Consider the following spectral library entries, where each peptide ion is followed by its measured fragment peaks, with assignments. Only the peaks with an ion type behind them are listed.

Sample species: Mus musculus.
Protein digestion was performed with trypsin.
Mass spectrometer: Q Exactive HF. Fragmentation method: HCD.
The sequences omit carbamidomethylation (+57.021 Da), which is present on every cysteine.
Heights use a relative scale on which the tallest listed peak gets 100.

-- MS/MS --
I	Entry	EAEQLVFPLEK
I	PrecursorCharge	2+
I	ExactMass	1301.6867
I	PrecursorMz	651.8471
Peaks
120.08;22% immonium F
129.10;17% y1-H2O
130.09;10% y1-NH3
147.11;18% y1
173.09;25% a2
183.08;30% b2-H2O
183.15;16% internal-PL-CO
185.16;9% internal-LV-CO
201.09;21% b2
211.14;19% internal-PL
213.16;6% internal-LV
215.14;18% internal-LE-CO
240.10;29% internal-EQ-H2O
242.15;6% internal-QL
243.13;10% internal-LE
258.11;23% internal-EQ
258.14;17% y2-H2O
276.15;21% y2
312.12;22% b3-H2O
329.14;14% internal-AEQ
330.13;8% b3
340.18;21% internal-PLE
358.20;5% y6-NH3++
389.24;8% y3
440.17;20% b4-H2O
458.18;5% b4
468.28;6% y4-H2O
486.29;100% y4
553.26;11% b5-H2O
615.35;7% y5-H2O
633.36;58% y5
732.43;31% y6
845.51;21% y7
956.54;7% y8-NH3
973.56;6% y8
Estimated confidence: 0.99

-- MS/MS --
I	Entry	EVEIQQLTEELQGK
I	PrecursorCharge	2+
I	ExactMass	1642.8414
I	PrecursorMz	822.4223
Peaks
129.10;41% y1-H2O
130.09;15% y1-NH3
147.11;20% y1
186.12;10% y2-H2O
187.11;9% y2-NH3
197.13;26% internal-LT-H2O
201.12;100% a2
204.13;48% y2
211.11;51% b2-H2O
213.09;9% internal-TE-H2O
215.14;27% internal-LT
225.12;19% internal-EI-H2O
229.12;62% b2
231.09;6% internal-TE
242.15;23% internal-IQ
243.13;21% internal-EI
257.12;19% internal-QQ
314.18;13% y3-H2O
315.16;18% y3-NH3
332.19;29% y3
340.15;38% b3-H2O
342.13;8% internal-TEE-H2O
353.18;19% internal-EIQ-H2O
358.16;80% b3
360.14;12% internal-TEE
370.21;16% internal-IQQ
371.19;11% internal-EIQ
445.28;26% y4
453.23;15% b4-H2O
473.22;9% internal-LTEE
574.32;27% y5
578.30;5% y10-H2O++
703.36;19% y6
709.35;8% b6-H2O
804.41;55% y7
917.49;42% y8
1027.53;9% y9-H2O
1028.52;21% y9-NH3
1045.54;26% y9
1155.59;5% y10-H2O
1156.58;30% y10-NH3
1286.68;11% y11
Estimated confidence: 0.99